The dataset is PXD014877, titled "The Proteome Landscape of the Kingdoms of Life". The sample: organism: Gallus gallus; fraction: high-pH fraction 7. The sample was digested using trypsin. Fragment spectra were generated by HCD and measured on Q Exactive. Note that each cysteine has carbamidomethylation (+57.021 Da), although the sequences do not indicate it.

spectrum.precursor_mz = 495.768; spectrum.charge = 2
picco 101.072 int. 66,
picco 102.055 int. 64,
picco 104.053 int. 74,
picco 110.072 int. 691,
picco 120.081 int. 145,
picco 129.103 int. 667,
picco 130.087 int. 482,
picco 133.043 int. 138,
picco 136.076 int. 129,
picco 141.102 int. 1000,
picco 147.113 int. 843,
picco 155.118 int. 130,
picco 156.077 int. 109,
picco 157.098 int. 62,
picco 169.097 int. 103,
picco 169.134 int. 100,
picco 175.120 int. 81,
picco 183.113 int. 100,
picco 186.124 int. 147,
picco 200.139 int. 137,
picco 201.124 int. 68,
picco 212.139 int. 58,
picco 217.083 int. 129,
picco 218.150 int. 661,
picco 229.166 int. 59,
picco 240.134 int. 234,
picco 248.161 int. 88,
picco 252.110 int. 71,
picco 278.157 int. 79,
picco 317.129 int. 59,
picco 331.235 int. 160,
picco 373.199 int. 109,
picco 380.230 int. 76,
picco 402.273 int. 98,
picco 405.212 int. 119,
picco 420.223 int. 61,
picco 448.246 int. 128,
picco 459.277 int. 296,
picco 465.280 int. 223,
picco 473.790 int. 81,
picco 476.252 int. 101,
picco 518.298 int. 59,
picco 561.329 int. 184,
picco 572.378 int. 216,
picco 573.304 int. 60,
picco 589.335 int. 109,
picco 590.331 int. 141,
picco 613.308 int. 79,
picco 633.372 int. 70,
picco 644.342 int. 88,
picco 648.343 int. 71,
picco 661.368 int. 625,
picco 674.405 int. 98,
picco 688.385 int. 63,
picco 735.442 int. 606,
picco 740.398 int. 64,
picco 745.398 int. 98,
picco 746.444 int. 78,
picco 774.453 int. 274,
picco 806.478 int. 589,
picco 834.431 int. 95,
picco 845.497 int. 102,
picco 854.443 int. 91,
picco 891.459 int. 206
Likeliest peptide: VGCIITAEK (prob. 80%) or VGCIITEAK (prob. 15%)
Fragment matches, taking the likeliest candidate:
* 147.11 = y1+
* 448.25 = y4+
* 561.33 = y5+
* 674.41 = y6+
* 834.43 = y7+
* 891.46 = y8+
* 157.10 = b2+
* 317.13 = b3+
* 644.34 = b6+
* 130.09 = y1-NH3+
* 129.10 = a2+
* 102.06 = imm E
* 133.04 = imm C(cam)